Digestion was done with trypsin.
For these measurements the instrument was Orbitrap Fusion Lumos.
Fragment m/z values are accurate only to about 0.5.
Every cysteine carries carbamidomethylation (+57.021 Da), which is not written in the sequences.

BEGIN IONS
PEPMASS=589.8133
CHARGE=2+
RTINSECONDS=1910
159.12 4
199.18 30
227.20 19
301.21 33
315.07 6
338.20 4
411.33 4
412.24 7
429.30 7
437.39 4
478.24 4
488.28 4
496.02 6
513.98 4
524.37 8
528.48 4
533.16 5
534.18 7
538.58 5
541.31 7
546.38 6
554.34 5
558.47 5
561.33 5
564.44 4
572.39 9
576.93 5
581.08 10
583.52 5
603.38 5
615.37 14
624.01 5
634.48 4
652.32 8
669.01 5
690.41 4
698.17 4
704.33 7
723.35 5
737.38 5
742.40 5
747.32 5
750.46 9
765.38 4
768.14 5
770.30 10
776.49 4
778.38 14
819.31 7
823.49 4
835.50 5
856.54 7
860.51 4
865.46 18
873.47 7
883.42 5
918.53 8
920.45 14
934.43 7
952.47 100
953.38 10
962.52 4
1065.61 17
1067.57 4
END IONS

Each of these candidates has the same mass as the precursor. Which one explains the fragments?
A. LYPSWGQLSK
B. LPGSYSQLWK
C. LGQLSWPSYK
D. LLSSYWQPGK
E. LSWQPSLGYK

The answer is D, LLSSYWQPGK. The counts of b and y ions that match are 3 for A, 3 for B, 3 for C, 11 for D and 2 for E.

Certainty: very strong, 99%
Annotation: 159.12 -> immonium W, 199.18 -> a2, 227.20 -> b2, 301.21 -> y3, 411.33 -> y4-H2O, 412.24 -> y4-NH3, 429.30 -> y4, 524.37 -> y9-H2O++, 546.38 -> b5-H2O, 564.44 -> b5, 581.08 -> p-H2O++, 615.37 -> y5, 750.46 -> b6, 778.38 -> y6, 860.51 -> b7-H2O, 865.46 -> y7, 934.43 -> y8-H2O, 952.47 -> y8, 953.38 -> y8 M+1, 1065.61 -> y9